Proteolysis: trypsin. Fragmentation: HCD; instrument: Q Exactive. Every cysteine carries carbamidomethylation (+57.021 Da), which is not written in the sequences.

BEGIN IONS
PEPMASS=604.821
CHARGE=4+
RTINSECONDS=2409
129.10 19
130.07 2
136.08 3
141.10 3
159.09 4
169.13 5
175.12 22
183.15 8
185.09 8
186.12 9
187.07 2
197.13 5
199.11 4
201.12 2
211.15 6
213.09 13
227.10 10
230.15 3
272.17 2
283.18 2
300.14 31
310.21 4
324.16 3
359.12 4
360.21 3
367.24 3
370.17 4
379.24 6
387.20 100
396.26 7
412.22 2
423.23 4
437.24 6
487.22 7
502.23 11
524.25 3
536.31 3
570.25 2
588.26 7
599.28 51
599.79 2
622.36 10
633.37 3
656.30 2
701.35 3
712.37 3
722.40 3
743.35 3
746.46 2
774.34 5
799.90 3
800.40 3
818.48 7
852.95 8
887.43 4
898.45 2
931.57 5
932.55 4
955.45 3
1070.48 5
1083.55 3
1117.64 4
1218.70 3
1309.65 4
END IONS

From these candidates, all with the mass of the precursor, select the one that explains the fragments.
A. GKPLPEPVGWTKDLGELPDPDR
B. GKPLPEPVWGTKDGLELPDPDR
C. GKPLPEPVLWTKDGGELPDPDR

Option C, GKPLPEPVLWTKDGGELPDPDR. Matched b and y ions stand at 14 for A, 14 for B and 21 for C.

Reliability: confident
Interpreted peaks: 387.20 = y3 | 599.28 = y5 | 300.14 = y5^2 | 175.12 = y1 | 213.09 = internal-PD | 502.23 = y4 | 227.10 = internal-PE | 622.36 = b6 | 186.12 = b2 | 852.95 = b16^2 | 183.15 = internal-PL-CO | 185.09 = internal-PD-CO | 396.26 = b4 | 818.48 = b8 | 211.15 = internal-PL | 379.24 = b4-NH3 | 437.24 = internal-PLPE | 197.13 = internal-PV | 931.57 = b9 | 169.13 = internal-PV-CO | 1070.48 = y10 | 159.09 = imm(W) | 359.12 = internal-DGGE | 423.23 = internal-PEPV | 1117.64 = b10 | 370.17 = y3-NH3 | 310.21 = internal-PVL | 199.11 = internal-PE-CO | 536.31 = internal-PEPVL | 955.45 = y9 | 1218.70 = b11 | 800.40 = y14^2 13C | 712.37 = y6 | 360.21 = b7^2 | 743.35 = y13^2 | 324.16 = internal-PEP | 633.37 = internal-PLPEPV | 799.90 = y14^2 | 230.15 = internal-TK | 187.07 = internal-GE | 283.18 = b3 | 599.79 = y11^2